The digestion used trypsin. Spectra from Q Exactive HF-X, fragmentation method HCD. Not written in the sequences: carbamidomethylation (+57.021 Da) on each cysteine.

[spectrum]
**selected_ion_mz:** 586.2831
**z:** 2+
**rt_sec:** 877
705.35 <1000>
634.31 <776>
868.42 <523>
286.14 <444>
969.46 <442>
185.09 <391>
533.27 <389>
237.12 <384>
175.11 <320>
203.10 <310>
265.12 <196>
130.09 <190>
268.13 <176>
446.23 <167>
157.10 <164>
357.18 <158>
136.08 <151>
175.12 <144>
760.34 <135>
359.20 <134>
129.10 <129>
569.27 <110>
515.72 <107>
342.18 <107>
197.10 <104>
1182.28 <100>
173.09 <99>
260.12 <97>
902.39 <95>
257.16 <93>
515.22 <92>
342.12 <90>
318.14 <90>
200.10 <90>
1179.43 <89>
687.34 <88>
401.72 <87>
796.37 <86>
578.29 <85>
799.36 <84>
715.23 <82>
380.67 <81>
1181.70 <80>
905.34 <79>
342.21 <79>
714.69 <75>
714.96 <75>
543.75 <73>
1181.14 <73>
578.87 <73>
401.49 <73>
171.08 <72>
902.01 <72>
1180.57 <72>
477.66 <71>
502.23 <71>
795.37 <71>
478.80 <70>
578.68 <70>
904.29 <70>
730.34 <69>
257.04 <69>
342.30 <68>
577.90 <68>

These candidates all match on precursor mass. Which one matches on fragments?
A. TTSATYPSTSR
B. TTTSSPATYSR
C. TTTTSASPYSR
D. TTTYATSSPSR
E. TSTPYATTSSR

The answer is TTTYATSSPSR, option D.

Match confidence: 99%
Ions assigned:
  175.12 y1 +R
  359.20 y3 +PS
  446.23 y4 +S
  533.27 y5 +S
  634.31 y6 +T
  705.35 y7 +A
  868.42 y8 +Y
  969.46 y9 +T
  203.10 b2 +TT
  342.18 y3-NH3
  687.34 y7-H2O
  185.09 b2-H2O
  286.14 b3-H2O
  175.11 a2
  173.09 AT internal
  237.12 TY-CO internal
  260.12 ATS internal
  265.12 TY internal
  136.08 imm. Y